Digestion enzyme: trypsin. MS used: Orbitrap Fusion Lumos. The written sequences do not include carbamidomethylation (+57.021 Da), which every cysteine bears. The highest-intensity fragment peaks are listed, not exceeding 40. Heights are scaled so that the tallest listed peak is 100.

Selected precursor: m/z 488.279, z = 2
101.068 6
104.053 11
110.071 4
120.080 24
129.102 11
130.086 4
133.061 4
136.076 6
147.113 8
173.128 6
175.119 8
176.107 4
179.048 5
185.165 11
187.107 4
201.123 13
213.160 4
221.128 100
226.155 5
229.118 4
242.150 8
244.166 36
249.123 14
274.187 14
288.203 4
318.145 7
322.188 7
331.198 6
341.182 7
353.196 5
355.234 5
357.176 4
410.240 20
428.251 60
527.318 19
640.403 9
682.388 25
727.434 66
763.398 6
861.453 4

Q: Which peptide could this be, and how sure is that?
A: TFSIVPSPK
How sure: confident, 99%

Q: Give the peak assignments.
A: [(120.080, "imm. F"), (129.102, "y1-H2O"), (130.086, "y1-NH3"), (147.113, "y1"), (173.128, "internal SI-CO"), (185.165, "internal IV-CO"), (201.123, "internal SI"), (213.160, "internal IV"), (221.128, "a2"), (226.155, "y2-H2O"), (244.166, "y2"), (249.123, "b2"), (318.145, "b3-H2O"), (331.198, "y3"), (410.240, "y4-H2O"), (428.251, "y4"), (527.318, "y5"), (640.403, "y6"), (727.434, "y7")]

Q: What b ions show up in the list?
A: b2.

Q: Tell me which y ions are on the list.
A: y1, y2, y3, y4, y5, y6 and y7.

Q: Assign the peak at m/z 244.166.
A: Ion: y2. m/z: 244.166. Corresponds to the last 2 residues (PK), charge 1+.